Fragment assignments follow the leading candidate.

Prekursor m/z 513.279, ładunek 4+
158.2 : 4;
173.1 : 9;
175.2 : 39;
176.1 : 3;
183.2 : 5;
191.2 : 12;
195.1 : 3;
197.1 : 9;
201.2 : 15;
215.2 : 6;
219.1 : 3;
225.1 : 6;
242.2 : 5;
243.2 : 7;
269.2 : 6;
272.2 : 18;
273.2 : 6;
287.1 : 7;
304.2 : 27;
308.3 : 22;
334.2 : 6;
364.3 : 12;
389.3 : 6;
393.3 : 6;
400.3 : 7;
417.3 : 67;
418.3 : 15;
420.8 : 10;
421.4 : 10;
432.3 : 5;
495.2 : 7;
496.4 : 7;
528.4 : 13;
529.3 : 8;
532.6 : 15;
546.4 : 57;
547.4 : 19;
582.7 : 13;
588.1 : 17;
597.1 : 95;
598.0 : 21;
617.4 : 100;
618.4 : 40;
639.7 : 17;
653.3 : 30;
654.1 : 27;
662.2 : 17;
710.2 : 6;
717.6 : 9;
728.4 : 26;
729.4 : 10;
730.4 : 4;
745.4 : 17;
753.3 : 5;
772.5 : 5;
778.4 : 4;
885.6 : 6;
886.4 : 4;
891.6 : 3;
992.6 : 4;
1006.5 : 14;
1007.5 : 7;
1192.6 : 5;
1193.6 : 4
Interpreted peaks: {"y1 +R": 175.2, "y2 +E": 304.2, "y3 +L": 417.3, "y4 +E": 546.4, "y5 +A": 617.4, "y6 +Q": 745.4, "b3 +LGH": 308.3, "b4 +L": 421.4, "b7++ +KK[Carbamidomethyl]E": 432.3, "b8 +E": 992.6, "b9++ +A": 532.6, "b10 +E": 1192.6, "b10++": 597.1, "b11++ +I": 653.3, "b12++ +Q": 717.6, "y1-NH3": 158.2, "y2-NH3": 287.1, "y3-NH3": 400.3, "y4-H2O": 528.4, "y6-NH3": 728.4, "y3 iso1": 418.3, "y4 iso1": 547.4, "y5 iso1": 618.4, "y6-NH3 iso1": 729.4, "b10 iso1": 1193.6}
ID: LGHLKK[Carbamidomethyl]EEAEIQAELER, very low; LGHLK[Carbamidomethyl]KEEAEIQAELER, very low; LGHLKKE[Carbamidomethyl]EAEIQAELER, very low
The fragments leave the site open.
Observed mass: 2049.087 Da

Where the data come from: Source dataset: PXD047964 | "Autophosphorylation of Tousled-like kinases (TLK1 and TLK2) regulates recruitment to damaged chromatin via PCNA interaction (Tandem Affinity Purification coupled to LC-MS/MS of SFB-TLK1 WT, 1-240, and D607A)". Organism of origin: Homo sapiens. Experimental condition: strain: HEK293T; material: cells; treatment: tandem affinity purification with SFB-TLK1 bait; extract: streptavidin and S-protein affinity purified complexes. Enzyme used for proteolysis: trypsin. The measurements were made on Orbitrap Fusion Lumos. Fragment m/z values are accurate only to about 0.5.